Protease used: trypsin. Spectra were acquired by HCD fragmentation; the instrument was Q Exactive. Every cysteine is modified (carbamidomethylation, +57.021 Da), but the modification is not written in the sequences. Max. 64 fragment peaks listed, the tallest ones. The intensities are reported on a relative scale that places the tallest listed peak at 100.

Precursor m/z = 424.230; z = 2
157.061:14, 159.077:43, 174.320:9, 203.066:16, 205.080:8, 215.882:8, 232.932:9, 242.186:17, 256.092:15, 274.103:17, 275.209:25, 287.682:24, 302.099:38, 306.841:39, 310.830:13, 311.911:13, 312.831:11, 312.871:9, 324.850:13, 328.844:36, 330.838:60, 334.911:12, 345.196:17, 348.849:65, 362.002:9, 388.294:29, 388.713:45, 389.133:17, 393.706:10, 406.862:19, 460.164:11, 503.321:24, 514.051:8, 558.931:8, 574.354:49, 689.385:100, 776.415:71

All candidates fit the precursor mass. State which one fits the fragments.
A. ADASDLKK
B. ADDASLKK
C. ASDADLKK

Chosen: C (ASDADLKK). Matching b and y ions: 6 for A, 6 for B and 12 for C.

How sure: confident
What each peak is: b_2 159.077 | internal-SD 203.066 | internal-LK 242.186 | b_3-H2O 256.092 | b_3 274.103 | y_2 275.209 | y_5++ 287.682 | internal-DAD 302.099 | y_6++ 345.196 | y_3 388.294 | y_7++ 388.713 | internal-SDAD 389.133 | b_5 460.164 | y_4 503.321 | y_5 574.354 | y_6 689.385 | y_7 776.415